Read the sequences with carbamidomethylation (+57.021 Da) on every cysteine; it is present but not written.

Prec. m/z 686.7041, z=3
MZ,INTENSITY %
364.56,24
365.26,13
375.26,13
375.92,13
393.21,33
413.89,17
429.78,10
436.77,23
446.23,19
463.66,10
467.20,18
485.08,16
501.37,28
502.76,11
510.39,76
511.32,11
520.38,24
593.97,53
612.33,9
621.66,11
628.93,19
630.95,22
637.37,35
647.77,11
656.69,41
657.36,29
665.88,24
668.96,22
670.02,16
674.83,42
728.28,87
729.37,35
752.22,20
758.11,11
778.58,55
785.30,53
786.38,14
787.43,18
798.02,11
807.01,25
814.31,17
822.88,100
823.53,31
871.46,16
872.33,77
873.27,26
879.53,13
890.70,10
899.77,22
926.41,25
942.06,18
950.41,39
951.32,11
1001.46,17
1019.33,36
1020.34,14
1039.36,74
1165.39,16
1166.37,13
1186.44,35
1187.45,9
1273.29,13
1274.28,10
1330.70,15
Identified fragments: 446.23 (y4); 728.28 (y7); 364.56 (y7++); 785.30 (y8); 393.21 (y8++); 872.33 (y9); 436.77 (y9++); 1019.33 (y10); 510.39 (y10++); 630.95 (y12++); 787.43 (y15++); 822.88 (y16++); 879.53 (y17++); 950.41 (y19++); 485.08 (b6); 926.41 (b10); 463.66 (b10++); 520.38 (b11++); 1186.44 (b12); 593.97 (b12++); 637.37 (b13++); 1330.70 (b14); 665.88 (b14++); 807.01 (b17++); 467.20 (b6-H2O); 798.02 (b17-H2O++); 729.37 (y7 iso1); 786.38 (y8 iso1); 873.27 (y9 iso1); 1020.34 (y10 iso1); 1187.45 (b12 iso1)
Assignment: ASAALAALEKLFSGPNAANNK, 90%
Molecular formula: C90H148N26O29
Theoretical neutral mass: 2057.0906 Da
Precursor mass error: -0.0 ppm
Share of listed intensity explained: 60%
Backbone bonds with an ion: 11 of 20
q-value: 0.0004
Taxon: Homo sapiens

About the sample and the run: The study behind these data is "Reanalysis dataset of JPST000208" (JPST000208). The sample was sourced from Homo sapiens. Experimental condition: material: cultured cells; health: colorectal cancer; mixed cell lines: SW480 (non-metastatic) and SW620 (metastatic). Digestion of the proteins employed trypsin. These spectra were measured on LTQ Orbitrap Velos. Fragments were measured at unit resolution, so match them within 0.5 m/z.